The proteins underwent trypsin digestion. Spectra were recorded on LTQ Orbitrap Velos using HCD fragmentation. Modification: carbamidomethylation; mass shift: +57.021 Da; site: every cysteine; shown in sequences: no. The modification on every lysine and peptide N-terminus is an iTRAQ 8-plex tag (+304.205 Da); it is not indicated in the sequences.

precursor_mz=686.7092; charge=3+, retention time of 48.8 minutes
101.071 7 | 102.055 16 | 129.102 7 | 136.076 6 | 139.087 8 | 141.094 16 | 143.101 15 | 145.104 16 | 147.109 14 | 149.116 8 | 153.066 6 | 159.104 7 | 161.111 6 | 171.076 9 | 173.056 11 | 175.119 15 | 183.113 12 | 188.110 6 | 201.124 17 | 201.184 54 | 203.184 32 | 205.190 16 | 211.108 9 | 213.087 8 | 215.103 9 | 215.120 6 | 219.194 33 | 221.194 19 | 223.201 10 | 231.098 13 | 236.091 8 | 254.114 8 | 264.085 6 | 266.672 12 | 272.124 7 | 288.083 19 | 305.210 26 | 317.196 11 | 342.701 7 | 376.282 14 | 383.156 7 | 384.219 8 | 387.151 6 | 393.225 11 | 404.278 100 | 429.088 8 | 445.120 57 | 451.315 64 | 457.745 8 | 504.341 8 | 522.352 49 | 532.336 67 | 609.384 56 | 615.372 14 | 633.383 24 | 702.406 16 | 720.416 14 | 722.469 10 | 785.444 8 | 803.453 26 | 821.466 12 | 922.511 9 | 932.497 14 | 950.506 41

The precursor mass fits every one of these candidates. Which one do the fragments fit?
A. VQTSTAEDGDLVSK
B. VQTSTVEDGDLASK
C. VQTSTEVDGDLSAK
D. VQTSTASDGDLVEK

C; VQTSTEVDGDLSAK.

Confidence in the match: almost certain
Matched peaks:
mz,ion
101.071,imm. Q
102.055,imm. E
173.056,int(DG)
183.113,int(LS-H2O)
201.124,int(LS)
213.087,int(TE-H2O)
215.103,int(VD)
231.098,int(TE)
272.124,int(VDG)
288.083,int(DGD)
305.210,cleaved tag
376.282,a1+
387.151,int(VDGD)
404.278,b1+
451.315,y1+
504.341,a2+
522.352,y2+
532.336,b2+
609.384,y3+
615.372,b3-H2O+
633.383,b3+
702.406,b4-H2O+
720.416,b4+
722.469,y4+
803.453,b5-H2O+
821.466,b5+
922.511,a6+
932.497,b6-H2O+
950.506,b6+